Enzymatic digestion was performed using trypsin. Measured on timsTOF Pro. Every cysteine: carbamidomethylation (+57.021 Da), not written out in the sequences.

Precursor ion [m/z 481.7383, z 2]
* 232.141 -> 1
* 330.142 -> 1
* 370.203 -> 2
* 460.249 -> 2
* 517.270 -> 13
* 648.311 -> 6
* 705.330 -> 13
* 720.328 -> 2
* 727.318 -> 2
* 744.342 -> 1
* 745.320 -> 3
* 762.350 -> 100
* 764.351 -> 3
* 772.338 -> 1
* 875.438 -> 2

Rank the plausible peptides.
SIGGMGLDGR
Certainty: confident, 99%

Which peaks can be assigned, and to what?
y(2) (232.141), y(3)-NH3 (330.142), y(4) (460.249), y(5) (517.270), y(6) (648.311), y(7) (705.330), y(8)-H2O (744.342), y(8)-NH3 (745.320), y(8) (762.350), y(9) (875.438)

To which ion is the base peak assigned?
Identity of m/z 762.350: y(8) - the last 8 residues (GGMGLDGR), charge 1+.

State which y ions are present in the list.
y2, y4, y5, y6, y7, y8 and y9.

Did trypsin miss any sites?
No, none.